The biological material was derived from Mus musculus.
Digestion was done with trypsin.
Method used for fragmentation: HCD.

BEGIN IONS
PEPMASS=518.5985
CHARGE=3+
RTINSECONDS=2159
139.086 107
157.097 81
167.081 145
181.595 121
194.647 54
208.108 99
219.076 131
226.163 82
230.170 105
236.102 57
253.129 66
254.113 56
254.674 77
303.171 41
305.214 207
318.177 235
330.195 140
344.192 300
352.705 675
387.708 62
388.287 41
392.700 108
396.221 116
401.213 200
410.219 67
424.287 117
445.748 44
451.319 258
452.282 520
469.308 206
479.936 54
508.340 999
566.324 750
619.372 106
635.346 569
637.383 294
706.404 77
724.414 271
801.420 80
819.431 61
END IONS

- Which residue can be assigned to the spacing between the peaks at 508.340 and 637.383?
  With a residue mass of 129.043, glutamate (E) matches the gap of 129.043.

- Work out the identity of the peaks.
    451.319 y1
  226.163 y1^2
  508.340 y2
  254.674 y2^2
  637.383 y3
  724.414 y4
  452.282 b1
  566.324 b2
  619.372 y3-H2O
  706.404 y4-H2O
  445.748 y6-H3PO4^2
  635.346 b3-H3PO4
  819.431 b5-H3PO4
  424.287 a1
  305.214 intact tag

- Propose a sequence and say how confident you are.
  [TMTpro]-FNS[Phospho]PSEGK[TMTpro]
Est. probability: 99%